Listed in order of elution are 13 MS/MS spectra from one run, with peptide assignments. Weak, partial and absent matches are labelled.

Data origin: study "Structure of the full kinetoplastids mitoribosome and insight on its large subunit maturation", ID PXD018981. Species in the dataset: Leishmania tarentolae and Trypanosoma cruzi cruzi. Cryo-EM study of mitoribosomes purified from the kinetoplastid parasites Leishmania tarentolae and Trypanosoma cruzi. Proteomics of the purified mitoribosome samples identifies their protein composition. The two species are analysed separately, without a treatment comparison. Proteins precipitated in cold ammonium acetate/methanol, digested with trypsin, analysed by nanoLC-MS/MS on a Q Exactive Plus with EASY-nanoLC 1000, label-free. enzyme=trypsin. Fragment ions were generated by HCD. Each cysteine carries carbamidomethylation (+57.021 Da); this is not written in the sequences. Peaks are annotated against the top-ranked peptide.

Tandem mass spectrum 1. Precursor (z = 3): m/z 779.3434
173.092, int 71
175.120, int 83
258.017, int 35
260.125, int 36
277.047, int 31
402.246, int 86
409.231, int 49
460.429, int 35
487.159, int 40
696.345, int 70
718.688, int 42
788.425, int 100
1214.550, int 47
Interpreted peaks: 173.092 (b2), 175.120 (y1), 260.125 (b3), 409.231 (y3), 696.345 (y6)
Assignment: TASTGDDATDGQGSSSSIASEPHR via the M+2 peak [possible]

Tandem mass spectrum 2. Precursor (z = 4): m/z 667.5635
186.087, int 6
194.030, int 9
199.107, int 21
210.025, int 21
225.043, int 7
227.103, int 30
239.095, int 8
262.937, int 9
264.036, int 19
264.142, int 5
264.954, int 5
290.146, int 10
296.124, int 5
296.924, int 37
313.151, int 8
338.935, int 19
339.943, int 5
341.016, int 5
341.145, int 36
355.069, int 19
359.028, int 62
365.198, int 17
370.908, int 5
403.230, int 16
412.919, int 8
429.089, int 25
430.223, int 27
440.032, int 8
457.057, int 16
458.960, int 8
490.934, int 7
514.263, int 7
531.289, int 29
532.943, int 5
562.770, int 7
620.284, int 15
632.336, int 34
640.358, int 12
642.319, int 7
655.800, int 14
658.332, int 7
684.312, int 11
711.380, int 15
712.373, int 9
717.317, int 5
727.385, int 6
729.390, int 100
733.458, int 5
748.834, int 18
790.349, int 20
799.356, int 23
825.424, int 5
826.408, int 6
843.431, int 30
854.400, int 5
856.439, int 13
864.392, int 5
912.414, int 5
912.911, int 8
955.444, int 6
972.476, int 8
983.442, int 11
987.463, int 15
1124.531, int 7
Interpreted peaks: 199.107 (TP internal), 227.103 (PE internal), 264.142 (b5^2), 290.146 (y2), 313.151 (NPT internal), 341.145 (PEN internal), 365.198 (y6^2), 403.230 (y3), 430.223 (b4), 514.263 (y4-NH3), 531.289 (y4), 562.770 (b10^2), 620.284 (b11^2), 632.336 (y5), 640.358 (b6), 655.800 (b12^2), 684.312 (b13^2), 711.380 (y6-H2O), 727.385 (b7), 729.390 (y6), 748.834 (b14^2), 790.349 (b15-H2O^2), 799.356 (b15^2), 825.424 (y7-H2O), 826.408 (y7-NH3), 843.431 (y7), 856.439 (b8), 912.414 (b17^2), 912.911 (b17^2 M+1), 955.444 (y8-NH3), 972.476 (y8), 1124.531 (b10)
Assignment: RAAMPISEMHDAGETPENPTQLDR via the M+1 peak [confident]

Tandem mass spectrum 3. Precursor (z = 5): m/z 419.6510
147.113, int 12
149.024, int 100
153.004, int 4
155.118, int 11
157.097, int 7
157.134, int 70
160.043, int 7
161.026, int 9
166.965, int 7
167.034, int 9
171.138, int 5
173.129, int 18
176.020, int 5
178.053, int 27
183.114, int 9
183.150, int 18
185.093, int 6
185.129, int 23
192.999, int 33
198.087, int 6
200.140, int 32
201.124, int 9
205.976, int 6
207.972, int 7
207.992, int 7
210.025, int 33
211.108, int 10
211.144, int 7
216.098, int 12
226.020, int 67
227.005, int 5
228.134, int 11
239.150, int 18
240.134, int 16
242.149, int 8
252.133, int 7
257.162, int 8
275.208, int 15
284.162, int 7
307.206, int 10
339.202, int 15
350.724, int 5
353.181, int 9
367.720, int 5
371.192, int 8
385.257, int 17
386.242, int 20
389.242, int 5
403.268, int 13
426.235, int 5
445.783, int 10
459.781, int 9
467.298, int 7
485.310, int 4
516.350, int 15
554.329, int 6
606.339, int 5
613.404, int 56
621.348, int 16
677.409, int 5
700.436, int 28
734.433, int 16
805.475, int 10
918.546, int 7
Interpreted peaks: 147.113 (y1), 157.134 (a2), 185.129 (b2), 242.149 (GAI internal), 275.208 (y2), 307.206 (y5^2), 339.202 (PIQ internal), 350.724 (y6^2), 367.720 (b7^2), 385.257 (y3-H2O), 386.242 (y3-NH3), 403.268 (y3), 426.235 (SPIQ internal), 459.781 (b9^2), 467.298 (PIQK internal), 516.350 (y4), 613.404 (y5), 677.409 (b6), 700.436 (y6), 734.433 (b7), 805.475 (b8), 918.546 (b9)
Assignment: ALKNIHGAIFTNLSPIQKK via the M+1 peak [confident]

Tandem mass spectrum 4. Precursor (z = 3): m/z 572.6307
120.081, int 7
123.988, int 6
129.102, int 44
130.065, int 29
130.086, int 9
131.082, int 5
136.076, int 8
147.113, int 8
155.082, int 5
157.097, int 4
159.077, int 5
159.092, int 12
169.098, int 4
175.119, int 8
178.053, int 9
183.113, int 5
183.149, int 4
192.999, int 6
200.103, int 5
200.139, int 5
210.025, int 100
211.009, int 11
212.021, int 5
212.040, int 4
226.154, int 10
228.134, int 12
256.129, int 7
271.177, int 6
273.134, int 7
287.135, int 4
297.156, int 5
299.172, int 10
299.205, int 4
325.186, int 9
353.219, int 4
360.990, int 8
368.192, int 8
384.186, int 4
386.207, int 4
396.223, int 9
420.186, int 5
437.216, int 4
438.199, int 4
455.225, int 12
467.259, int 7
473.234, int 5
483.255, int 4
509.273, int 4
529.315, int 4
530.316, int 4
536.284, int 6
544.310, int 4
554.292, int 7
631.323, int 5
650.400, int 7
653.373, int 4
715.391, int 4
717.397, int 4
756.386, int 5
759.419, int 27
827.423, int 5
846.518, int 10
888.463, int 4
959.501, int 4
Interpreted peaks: 129.102 (y1-H2O), 130.086 (y1-NH3), 131.082 (a2), 147.113 (y1), 159.077 (b2), 159.092 (W immonium), 228.134 (a3), 256.129 (b3), 756.386 (b6), 759.419 (y6), 827.423 (b7), 888.463 (y7), 959.501 (y8)
Assignment: TGPKWWAEPERMVK via the M+1 peak [probable]

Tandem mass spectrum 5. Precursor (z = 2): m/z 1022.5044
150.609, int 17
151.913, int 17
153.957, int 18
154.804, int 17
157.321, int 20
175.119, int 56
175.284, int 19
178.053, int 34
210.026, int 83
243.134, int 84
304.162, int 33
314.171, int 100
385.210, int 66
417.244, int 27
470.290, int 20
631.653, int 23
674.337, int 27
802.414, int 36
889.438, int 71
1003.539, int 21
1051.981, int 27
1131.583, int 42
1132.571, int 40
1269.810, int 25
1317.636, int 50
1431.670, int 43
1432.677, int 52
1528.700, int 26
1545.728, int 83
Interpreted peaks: 175.119 (y1), 243.134 (b2), 304.162 (y2), 314.171 (b3), 385.210 (b4), 417.244 (y3), 674.337 (y5), 802.414 (y6), 889.438 (y7), 1131.583 (y9), 1317.636 (y11), 1431.670 (y12), 1432.677 (y12 M+1), 1528.700 (y13-NH3), 1545.728 (y13)
Assignment: LEAALNNGEELSQEQLER via the M+1 peak [confident]

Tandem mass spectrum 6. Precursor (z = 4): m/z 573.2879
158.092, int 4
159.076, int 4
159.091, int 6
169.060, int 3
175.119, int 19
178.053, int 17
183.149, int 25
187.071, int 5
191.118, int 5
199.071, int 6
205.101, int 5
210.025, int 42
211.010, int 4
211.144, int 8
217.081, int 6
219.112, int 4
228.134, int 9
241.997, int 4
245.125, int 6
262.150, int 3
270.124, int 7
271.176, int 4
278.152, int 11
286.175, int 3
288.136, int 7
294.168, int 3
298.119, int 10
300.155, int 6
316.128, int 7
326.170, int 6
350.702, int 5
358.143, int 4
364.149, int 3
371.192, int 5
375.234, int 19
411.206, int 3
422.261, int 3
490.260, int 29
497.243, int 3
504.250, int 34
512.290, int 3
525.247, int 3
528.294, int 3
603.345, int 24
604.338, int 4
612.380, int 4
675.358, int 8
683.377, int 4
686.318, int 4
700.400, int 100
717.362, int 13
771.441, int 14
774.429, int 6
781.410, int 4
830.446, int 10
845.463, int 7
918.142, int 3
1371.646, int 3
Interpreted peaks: 158.092 (y1-NH3), 159.076 (AS internal), 175.119 (y1), 183.149 (PL-CO internal), 187.071 (DA internal), 191.118 (FA-CO internal), 199.071 (DT-H2O internal), 211.144 (PL internal), 217.081 (DT internal), 219.112 (FA internal), 245.125 (y2-NH3), 262.150 (y2), 294.168 (HR internal), 326.170 (PLD internal), 350.702 (y6^2), 364.149 (FDT internal), 375.234 (y3), 422.261 (b3), 490.260 (y4), 603.345 (y5), 683.377 (y6-NH3), 686.318 (b12^2), 700.400 (y6), 771.441 (y7), 781.410 (b6), 1371.646 (b12)
Assignment: KHRPFDTSDASEFAPLDLSR via the M+1 peak [confident]

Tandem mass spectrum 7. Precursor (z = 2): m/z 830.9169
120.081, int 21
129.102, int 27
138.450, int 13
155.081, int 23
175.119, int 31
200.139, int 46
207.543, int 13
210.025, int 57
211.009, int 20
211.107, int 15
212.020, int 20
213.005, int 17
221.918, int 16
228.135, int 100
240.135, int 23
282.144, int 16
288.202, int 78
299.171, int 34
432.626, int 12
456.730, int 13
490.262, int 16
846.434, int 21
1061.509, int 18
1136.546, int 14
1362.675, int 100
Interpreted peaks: 120.081 (F immonium), 155.081 (PG internal), 175.119 (y1), 200.139 (a2), 211.107 (b2-NH3), 228.135 (b2), 282.144 (b3-NH3), 288.202 (y2), 299.171 (b3), 490.262 (y4), 846.434 (y8), 1362.675 (y13)
Assignment: NLAPGFSQGALN[Deamidated]SDLR [probable]

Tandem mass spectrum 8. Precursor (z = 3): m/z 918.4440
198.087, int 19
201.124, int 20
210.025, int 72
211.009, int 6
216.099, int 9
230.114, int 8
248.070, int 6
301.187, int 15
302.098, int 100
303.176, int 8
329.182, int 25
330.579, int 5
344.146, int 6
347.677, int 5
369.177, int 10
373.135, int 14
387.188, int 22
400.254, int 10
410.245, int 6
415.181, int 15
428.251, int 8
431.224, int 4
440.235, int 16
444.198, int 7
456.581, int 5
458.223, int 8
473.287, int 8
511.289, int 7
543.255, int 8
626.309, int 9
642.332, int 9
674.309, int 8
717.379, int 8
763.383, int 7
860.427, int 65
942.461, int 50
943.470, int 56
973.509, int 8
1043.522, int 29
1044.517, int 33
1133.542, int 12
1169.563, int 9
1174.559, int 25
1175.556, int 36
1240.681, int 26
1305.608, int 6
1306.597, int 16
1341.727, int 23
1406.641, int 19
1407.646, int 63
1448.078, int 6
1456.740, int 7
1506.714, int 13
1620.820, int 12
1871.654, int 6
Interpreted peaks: 230.114 (AGT internal), 302.098 (b3), 303.176 (y2), 344.146 (DDI internal), 387.188 (a4), 415.181 (b4), 440.235 (y3), 626.309 (y4), 763.383 (y5), 860.427 (y6), 973.509 (y7), 1133.542 (y19^2), 1240.681 (y10), 1341.727 (y11), 1456.740 (y12)
Assignment: ADDIAGTQSCIYDTPGLLPHWHQR via the M+2 peak [probable]

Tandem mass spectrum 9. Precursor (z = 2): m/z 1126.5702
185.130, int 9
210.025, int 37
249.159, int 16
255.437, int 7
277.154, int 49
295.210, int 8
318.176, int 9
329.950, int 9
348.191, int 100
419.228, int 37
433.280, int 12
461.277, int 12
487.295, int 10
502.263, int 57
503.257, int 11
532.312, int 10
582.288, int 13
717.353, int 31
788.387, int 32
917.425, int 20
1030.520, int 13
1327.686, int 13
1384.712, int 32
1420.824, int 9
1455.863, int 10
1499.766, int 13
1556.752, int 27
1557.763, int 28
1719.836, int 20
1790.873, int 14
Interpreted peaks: 185.130 (AI internal), 249.159 (a2), 277.154 (b2), 318.176 (y3), 348.191 (b3), 419.228 (YAIA internal), 433.280 (a4), 461.277 (b4), 502.263 (y5), 532.312 (b5), 717.353 (y8), 788.387 (y9), 917.425 (y10), 1030.520 (y11), 1327.686 (y14), 1384.712 (y15), 1556.752 (y17), 1557.763 (y17 M+1), 1719.836 (y18), 1790.873 (y19)
Assignment: LYAIAYGDGPSLLEAGGTPSGNK via the M+1 peak [confident]

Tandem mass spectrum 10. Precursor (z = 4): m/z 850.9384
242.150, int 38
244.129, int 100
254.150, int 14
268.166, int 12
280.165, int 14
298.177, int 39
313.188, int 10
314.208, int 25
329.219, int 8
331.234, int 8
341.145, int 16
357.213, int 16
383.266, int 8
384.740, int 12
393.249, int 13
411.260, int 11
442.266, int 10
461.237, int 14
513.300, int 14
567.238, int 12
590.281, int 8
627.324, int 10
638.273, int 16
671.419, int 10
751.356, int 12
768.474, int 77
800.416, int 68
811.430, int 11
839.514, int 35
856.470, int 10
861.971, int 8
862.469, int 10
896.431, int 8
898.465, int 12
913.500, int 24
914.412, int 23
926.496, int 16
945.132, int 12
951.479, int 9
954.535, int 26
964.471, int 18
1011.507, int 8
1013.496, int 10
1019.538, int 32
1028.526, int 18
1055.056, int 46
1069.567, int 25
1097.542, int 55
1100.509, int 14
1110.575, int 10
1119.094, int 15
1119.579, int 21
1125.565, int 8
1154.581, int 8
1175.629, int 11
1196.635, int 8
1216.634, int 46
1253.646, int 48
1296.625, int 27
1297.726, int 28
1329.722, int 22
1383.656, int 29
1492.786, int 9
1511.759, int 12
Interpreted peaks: 254.150 (b3), 280.165 (PLS-H2O internal), 298.177 (PLS internal), 314.208 (LSL internal), 384.740 (y7^2), 411.260 (y8-H2O^2), 671.419 (y6), 768.474 (y7), 839.514 (y8), 954.535 (y9), 1011.507 (y26^3), 1069.567 (y10), 1216.634 (y11), 1329.722 (y12), 1492.786 (y13)
Assignment: GVPLSLFEYNIHQGVDHYIFDDAPSARPLK via the M+2 peak [probable]

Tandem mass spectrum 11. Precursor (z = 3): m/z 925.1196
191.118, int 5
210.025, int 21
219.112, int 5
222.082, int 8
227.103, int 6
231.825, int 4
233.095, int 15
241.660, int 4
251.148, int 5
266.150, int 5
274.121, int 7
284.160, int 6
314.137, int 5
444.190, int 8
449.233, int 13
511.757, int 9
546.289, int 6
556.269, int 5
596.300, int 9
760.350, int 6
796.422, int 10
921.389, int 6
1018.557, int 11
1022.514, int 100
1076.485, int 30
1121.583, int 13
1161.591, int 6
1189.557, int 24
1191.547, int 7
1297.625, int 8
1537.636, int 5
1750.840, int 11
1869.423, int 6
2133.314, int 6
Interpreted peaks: 191.118 (a2), 219.112 (b2), 227.103 (PE internal), 274.121 (LC internal), 449.233 (y4), 511.757 (y9^2), 596.300 (y5), 796.422 (y7), 1022.514 (y9), 1076.485 (b9), 1121.583 (y10), 1189.557 (b10)
Assignment: FAWDREDGVLCTSLVPESLFSNTK via the M+2 peak [probable]

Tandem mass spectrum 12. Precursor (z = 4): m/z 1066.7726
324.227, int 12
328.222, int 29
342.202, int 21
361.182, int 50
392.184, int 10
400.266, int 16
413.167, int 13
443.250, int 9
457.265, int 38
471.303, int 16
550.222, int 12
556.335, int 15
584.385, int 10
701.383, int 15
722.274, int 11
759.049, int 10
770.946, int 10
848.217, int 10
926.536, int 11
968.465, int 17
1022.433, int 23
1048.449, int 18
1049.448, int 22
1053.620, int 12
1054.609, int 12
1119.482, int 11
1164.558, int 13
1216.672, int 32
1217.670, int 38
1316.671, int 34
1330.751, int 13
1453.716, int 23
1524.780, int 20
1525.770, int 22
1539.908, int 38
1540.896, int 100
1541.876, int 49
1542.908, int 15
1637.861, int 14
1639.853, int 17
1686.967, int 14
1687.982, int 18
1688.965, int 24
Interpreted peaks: 328.222 (b3), 342.202 (LEV internal), 392.184 (EVY internal), 413.167 (PGEE internal), 457.265 (b4), 556.335 (b5), 701.383 (b6-H2O), 1316.671 (y10), 1453.716 (y11), 1524.780 (y12), 1637.861 (y13)
Assignment: TLLEVYLPGEEHGDVDAAEDADATILAHGYFLQEQLYR via the M+2 peak [possible]

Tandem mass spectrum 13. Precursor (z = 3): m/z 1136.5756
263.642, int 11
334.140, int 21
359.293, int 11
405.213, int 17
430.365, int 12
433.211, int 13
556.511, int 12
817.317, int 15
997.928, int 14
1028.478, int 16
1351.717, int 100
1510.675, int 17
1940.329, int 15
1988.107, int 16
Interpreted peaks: 334.140 (b3), 405.213 (a4), 433.211 (b4), 1028.478 (y9), 1351.717 (y12)
Assignment: AFDVLPFDHGTCPIGSDLIPLLALNMHESAR via the M+1 peak [possible]